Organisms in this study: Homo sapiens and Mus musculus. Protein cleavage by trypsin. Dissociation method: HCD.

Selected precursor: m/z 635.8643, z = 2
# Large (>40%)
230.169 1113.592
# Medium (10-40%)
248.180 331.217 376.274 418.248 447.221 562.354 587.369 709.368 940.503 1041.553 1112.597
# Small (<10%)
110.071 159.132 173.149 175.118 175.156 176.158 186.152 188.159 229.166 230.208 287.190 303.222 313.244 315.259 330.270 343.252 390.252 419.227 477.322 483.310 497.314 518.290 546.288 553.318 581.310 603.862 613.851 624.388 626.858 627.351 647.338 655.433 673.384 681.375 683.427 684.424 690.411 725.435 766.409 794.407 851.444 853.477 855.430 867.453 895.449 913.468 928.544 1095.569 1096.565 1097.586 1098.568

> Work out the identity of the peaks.
ion	m/z
y1	376.274
y2	477.322
y3	624.388
y4	725.435
b1	287.190
b2	447.221
b3	546.288
b4	647.338
b5	794.407
b6	895.449
a2	419.227
a3	518.290
a5	766.409
a6	867.453
p-H2O^2+	626.858
p-NH3^2+	627.351
whole tag	230.169

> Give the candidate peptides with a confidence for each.
(tmt)-GC(cam)VTFTK(tmt), confident

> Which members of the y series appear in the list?
y1, y2, y3 and y4.

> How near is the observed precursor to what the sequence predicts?
From the calculated m/z, 635.8651, an error of -1.3 ppm follows.

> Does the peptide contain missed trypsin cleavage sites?
No site was missed.